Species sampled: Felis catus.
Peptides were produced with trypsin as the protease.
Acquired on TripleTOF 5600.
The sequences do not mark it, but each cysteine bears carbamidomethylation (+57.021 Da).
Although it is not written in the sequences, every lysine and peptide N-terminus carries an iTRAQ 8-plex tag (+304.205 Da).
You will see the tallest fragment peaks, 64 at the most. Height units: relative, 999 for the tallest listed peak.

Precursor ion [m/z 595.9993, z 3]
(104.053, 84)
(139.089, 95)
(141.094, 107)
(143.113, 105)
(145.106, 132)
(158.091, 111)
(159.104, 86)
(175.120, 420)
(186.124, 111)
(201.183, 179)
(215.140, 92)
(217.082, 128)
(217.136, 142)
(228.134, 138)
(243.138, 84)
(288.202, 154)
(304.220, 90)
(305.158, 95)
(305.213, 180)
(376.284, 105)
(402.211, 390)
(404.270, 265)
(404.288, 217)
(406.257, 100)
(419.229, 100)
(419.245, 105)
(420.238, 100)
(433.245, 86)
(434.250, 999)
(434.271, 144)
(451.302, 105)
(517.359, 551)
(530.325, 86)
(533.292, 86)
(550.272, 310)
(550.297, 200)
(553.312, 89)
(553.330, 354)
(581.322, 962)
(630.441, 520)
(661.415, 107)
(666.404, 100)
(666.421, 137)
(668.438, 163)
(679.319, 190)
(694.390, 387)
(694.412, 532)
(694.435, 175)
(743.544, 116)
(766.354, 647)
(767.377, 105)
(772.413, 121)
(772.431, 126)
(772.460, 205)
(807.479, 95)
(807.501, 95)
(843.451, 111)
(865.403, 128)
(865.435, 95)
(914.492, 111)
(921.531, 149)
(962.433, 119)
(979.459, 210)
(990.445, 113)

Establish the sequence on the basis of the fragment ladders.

From precursor m/z 595.9993 and charge 3+, the neutral mass comes to 1784.976 Da.

Reading from the C-terminal end, the y series starts at water plus a proton (19.018):
y1 175.120: +156.102 = R
y3 419.245: +244.125 = a gap consistent with F + P, or L/I + M
y4 550.272: +131.027 = M
y5 679.319: +129.047 = E
y6 766.354: +87.035 = S
y7 865.435: +99.081 = V
y8 979.459: +114.024 = N
Delta mass, final y ion to intact peptide (MH+): 806.52 = an unassigned stretch

b ladder from the N-terminus, baseline proton = 1.007:
b1 434.250: +433.243 = E with the terminal +304.21
b2 581.322: +147.072 = F
b3 694.412: +113.090 = L/I
b4 807.501: +113.089 = L/I
b5 921.531: +114.030 = N

The steps fix EFLLNVSEM[gap 244.125]R, where a mass stands for residues that they leave open. Any L could be I.

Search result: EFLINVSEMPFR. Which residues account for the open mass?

244.125 Da is PF, whose residues add up to 244.121.
The whole peptide comes to 1784.944 Da, against 1784.976 measured.

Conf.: very likely
Peak identities: 104.053 is immonium M, 158.091 is y1-NH3, 175.120 is y1, 217.082 is internal SE, 228.134 is internal IN, 305.158 is y2-NH3, 305.213 is tag ion, 402.211 is y3-NH3, 406.257 is a1, 419.245 is y3, 434.250 is b1, 550.272 is y4, 553.330 is a2, 581.322 is b2, 666.421 is a3, 679.319 is y5, 694.412 is b3, 766.354 is y6, 807.501 is b4, 865.435 is y7, 921.531 is b5, 962.433 is y8-NH3, 979.459 is y8